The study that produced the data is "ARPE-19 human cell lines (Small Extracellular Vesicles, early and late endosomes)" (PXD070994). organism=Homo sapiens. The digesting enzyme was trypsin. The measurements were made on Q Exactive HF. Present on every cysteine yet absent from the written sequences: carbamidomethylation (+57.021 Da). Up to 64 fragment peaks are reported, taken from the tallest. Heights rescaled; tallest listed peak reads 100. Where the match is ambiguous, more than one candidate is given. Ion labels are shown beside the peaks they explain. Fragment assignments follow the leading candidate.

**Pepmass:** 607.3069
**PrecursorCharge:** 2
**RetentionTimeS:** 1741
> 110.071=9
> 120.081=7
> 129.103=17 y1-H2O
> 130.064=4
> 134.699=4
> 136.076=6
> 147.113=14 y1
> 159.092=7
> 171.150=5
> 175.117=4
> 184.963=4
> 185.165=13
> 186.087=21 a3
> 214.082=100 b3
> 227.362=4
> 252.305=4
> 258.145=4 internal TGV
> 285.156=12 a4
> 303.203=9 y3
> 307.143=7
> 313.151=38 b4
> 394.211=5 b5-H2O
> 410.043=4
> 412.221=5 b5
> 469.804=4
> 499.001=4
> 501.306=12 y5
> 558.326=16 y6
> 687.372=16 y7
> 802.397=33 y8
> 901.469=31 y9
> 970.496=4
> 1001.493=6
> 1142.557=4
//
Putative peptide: (fo)-GGAVVDEGPTGVK
Chance of being right: 85%
Other contenders: something unlisted, 15%
Formula: C51H84N14O20; Share of listed intensity explained: 76%; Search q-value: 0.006; Protein match: Monocarboxylate transporter 4 (SLC16A3, O15427); Location: 2-14; Organism: Homo sapiens; Precursor neutral mass: 1212.599 Da